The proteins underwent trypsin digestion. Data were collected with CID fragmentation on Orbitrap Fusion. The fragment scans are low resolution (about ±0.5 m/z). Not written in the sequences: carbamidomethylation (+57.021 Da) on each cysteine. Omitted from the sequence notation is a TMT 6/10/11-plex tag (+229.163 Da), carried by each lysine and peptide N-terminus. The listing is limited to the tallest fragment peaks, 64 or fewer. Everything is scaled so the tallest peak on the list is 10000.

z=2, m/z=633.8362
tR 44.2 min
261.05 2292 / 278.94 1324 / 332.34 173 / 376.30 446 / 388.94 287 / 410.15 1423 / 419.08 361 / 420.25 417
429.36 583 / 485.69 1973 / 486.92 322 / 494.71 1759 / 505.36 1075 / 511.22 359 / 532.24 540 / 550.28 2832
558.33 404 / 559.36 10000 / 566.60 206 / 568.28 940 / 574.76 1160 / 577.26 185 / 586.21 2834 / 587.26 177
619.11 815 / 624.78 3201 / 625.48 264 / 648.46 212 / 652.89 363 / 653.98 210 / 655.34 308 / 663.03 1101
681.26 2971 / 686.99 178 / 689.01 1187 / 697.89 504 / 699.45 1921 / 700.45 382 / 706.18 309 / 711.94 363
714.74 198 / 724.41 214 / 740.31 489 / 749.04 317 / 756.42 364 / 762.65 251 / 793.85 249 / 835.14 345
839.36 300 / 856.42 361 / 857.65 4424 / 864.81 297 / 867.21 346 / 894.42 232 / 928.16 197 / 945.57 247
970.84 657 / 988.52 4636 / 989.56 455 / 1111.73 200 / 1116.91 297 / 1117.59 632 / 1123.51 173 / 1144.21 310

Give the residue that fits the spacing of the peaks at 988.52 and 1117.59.
The gap comes to 129.07. The residue that fits is glutamate (E), residue mass 129.04.

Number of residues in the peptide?
10 residues.

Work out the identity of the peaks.
- 261.05: y2-H2O
- 278.94: y2
- 410.15: y3
- 511.22: y4
- 550.28: y5-H2O
- 558.33: a4
- 568.28: y5 or b4-H2O
- 586.21: b4
- 587.26: b4 M+1
- 624.78: precursor-H2O²⁺
- 681.26: y6
- 699.45: b5
- 700.45: b5 M+1
- 756.42: b6
- 857.65: b7
- 988.52: b8
- 989.56: b8 M+1
- 1117.59: b9

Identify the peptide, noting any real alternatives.
VASVLGTMEM (almost certain)

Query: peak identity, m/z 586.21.
It is b4 at m/z 586.21: the first 4 residues (VASV), charge 1+.

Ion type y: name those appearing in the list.
y2, y3, y4 and y6.

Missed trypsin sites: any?
No missed sites.

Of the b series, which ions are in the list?
b4, b5, b6, b7, b8 and b9.